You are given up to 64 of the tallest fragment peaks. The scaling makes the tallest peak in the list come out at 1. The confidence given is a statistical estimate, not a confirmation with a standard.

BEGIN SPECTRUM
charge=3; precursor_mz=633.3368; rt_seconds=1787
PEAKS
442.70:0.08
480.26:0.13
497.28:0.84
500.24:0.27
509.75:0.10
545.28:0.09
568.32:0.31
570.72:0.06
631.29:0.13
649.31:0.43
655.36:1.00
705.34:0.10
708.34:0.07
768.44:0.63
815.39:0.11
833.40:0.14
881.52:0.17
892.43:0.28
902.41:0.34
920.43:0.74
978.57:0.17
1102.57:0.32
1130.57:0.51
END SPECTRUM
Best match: RNAYGSPSSPLLSAPPQR 90%
Modified residues: none
Chemical formula: C82H132N26O26
Calculated mass: 1896.9806 Da
Mass error: +4.2 ppm
Intensity explained: 93%
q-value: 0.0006
Observed mass: 1896.989 Da
Ion assignments: y6 = 655.36, y4 = 497.28, b9 = 920.43, y7 = 768.44, b11 = 1130.57, b6 = 649.31, b9-H2O = 902.41, a11 = 1102.57, y5 = 568.32, a9 = 892.43, b10-H2O²⁺ = 500.24, y9 = 978.57, y8 = 881.52, b8 = 833.40, y4-NH3 = 480.26, b6-H2O = 631.29, b8-H2O = 815.39

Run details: Sample species: Arabidopsis thaliana. Recorded for this sample: strain: Col-0; time: 2.5 weeks growth; medium: soil, 16 hour photoperiod. Enzyme used for proteolysis: trypsin. Spectra were acquired on Q Exactive.